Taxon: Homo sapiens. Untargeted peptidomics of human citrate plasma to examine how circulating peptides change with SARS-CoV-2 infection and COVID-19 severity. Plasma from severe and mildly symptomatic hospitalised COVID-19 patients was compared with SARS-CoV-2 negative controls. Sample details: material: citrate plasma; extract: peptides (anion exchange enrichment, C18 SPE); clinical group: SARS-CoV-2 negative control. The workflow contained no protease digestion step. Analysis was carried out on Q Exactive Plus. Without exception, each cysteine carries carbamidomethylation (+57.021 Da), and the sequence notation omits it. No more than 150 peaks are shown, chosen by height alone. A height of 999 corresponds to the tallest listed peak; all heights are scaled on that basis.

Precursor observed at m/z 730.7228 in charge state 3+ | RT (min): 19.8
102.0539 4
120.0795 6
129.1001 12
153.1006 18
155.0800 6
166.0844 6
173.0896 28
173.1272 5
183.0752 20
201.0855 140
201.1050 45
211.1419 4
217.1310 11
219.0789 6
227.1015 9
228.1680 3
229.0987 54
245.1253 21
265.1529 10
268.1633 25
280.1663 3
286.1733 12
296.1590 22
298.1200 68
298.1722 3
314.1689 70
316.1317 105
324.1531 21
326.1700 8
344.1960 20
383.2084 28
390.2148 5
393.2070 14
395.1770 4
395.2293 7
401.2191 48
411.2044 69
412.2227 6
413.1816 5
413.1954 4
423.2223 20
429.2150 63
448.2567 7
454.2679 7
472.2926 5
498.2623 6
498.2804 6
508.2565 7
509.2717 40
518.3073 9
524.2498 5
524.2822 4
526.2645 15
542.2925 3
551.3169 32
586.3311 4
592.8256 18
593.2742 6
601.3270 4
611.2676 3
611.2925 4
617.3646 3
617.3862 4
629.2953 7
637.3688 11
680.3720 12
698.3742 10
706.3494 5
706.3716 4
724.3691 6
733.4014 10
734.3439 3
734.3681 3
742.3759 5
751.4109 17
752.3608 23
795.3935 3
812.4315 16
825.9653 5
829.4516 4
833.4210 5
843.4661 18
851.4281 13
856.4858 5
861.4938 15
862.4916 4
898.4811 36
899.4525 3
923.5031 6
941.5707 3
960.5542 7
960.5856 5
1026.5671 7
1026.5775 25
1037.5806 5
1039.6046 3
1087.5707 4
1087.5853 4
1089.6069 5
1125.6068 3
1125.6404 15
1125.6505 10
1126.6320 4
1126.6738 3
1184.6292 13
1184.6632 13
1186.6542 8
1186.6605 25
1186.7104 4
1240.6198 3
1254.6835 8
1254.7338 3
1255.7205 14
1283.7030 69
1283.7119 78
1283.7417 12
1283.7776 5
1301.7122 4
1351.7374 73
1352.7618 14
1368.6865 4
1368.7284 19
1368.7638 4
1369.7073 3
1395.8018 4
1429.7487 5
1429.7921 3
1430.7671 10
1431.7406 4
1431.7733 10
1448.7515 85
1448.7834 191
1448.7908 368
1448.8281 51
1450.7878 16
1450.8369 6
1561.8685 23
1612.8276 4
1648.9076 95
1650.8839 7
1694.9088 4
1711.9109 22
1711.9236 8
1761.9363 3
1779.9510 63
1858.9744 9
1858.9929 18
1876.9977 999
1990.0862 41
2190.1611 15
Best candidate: EAIPMSIPPEVKFNKPFVF (99%)
PTMs: none
Formula: C106H160N22O26S
Theoretical neutral mass: 2189.1595 Da
Cleavages seen: 17 of 18
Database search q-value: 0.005
Taxon: Homo sapiens
Residues the ladder does not order: E1-A2
Labelled peaks:
| m/z | ion |
|---|---|
| 166.0844 | y1 |
| 265.1529 | y2 |
| 412.2227 | y3 |
| 509.2717 | y4 |
| 637.3688 | y5 |
| 751.4109 | y6 |
| 898.4811 | y7 |
| 1026.5775 | y8 |
| 1125.6404 | y9 |
| 1254.6835 | y10 |
| 1351.7374 | y11 |
| 1448.7908 | y12 |
| 1561.8685 | y13 |
| 1648.9076 | y14 |
| 1779.9510 | y15 |
| 1876.9977 | y16 |
| 1990.0862 | y17 |
| 201.0855 | b2 |
| 314.1689 | b3 |
| 629.2953 | b6 |
| 742.3759 | b7 |
| 1430.7671 | y12-H2O |
| 1431.7733 | y12-NH3 |
| 1858.9929 | y16-H2O |
| 183.0752 | b2-H2O |
| 296.1590 | b3-H2O |
| 393.2070 | b4-H2O |
| 524.2498 | b5-H2O |
| 724.3691 | b7-H2O |
| 1761.9363 | b16-NH3 |
| 102.0539 | a1 |
| 173.0896 | a2 |
| 286.1733 | a3 |
| 2190.1611 | prec |
| 201.1050 | int(PM-CO) |
| 211.1419 | int(IP) |
| 217.1310 | int(PF-CO) |
| 219.0789 | int(MS) |
| 227.1015 | int(PE) |
| 228.1680 | int(VK) |
| 229.0987 | int(PM) |
| 245.1253 | int(PF) |
| 298.1200 | int(PMS-H2O) |
| 316.1317 | int(PMS) |
| 324.1531 | int(PPE) |
| 326.1700 | int(PEV) |
| 344.1960 | int(PFV) |
| 390.2148 | int(KFN) |
| 395.2293 | int(SIPP) |
| 423.2223 | int(PPEV) |
| 429.2150 | int(IPMS) |
| 454.2679 | int(PEVK) |
| 472.2926 | int(KPFV) |
| 518.3073 | int(KFNK) |
| 526.2645 | int(PMSIP) |
| 551.3169 | int(PPEVK) |
| 120.0795 | imm F |